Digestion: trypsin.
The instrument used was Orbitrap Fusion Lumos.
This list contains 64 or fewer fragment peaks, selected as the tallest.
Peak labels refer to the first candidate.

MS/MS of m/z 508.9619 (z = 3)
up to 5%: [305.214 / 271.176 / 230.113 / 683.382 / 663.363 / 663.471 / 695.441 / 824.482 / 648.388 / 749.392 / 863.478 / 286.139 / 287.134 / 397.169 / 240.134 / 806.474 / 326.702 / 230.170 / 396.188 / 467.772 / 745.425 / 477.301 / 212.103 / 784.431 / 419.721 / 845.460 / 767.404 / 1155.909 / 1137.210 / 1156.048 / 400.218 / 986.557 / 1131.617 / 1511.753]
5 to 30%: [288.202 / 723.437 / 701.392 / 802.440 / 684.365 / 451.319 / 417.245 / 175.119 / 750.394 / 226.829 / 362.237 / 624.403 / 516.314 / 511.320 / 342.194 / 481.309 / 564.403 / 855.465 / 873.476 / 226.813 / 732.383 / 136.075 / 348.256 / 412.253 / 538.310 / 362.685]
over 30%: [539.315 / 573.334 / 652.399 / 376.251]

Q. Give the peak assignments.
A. 175.12 = y1, 288.20 = y2, 417.25 = y3, 516.31 = y4, 573.33 = y5, 701.39 = y6, 802.44 = y7, 873.48 = y8, 986.56 = y9, 376.25 = b1, 539.32 = b2, 652.40 = b3, 723.44 = b4, 824.48 = b5, 271.18 = y2-NH3, 400.22 = y3-NH3, 683.38 = y6-H2O, 684.37 = y6-NH3, 342.19 = y6-H2O++, 784.43 = y7-H2O, 855.47 = y8-H2O, 1131.62 = y10-H2O, 806.47 = b5-H2O, 348.26 = a1, 511.32 = a2, 624.40 = a3, 695.44 = a4, 212.10 = int. TQ-H2O, 230.11 = int. TQ, 286.14 = int. GVE, 287.13 = int. TQG, 136.08 = imm Y, 305.21 = intact tag

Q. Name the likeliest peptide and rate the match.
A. (+304.21)-AYLATQGVEIR
P(correct): 0.99
Likely interfering peptide: (+304.21)-ATGESIVLK(+304.21), 3+, precursor 509.32. Ions: 451.32 = y1, 477.30 = b2, 564.40 = y2, 663.36 = b4, 663.47 = y3, 750.39 = b5, 863.48 = b6